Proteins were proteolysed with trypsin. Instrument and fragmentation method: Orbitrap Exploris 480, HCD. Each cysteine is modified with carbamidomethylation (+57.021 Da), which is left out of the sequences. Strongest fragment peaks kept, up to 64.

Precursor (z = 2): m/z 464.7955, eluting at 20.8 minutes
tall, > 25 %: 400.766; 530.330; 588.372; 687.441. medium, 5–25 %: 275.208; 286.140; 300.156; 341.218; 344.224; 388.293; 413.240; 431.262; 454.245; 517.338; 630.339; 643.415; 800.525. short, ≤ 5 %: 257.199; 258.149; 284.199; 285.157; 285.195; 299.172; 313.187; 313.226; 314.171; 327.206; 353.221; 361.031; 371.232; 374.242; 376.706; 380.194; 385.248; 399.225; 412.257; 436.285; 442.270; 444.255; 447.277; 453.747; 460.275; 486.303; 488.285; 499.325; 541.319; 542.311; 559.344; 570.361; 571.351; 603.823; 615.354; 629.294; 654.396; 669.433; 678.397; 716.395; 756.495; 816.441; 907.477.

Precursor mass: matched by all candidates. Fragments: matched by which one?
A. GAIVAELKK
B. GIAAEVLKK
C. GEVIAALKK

GAIVAELKK, labeled A. For the b and y ions, the match counts are 11 for A, 6 for B and 5 for C.

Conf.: high
Fragment assignments:
257.20	y(2)-H2O
275.21	y(2)
284.20	internal-AIV
300.16	internal-VAE
313.23	a(4)
314.17	internal-AEL
341.22	b(4)
344.22	y(6)++
353.22	internal-ELK-H2O
371.23	internal-ELK
388.29	y(3)
400.77	y(7)++
412.26	b(5)
413.24	internal-IVAE
436.29	y(8)++
499.33	y(4)-H2O
517.34	y(4)
570.36	y(5)-H2O
571.35	y(5)-NH3
588.37	y(5)
669.43	y(6)-H2O
687.44	y(6)
800.53	y(7)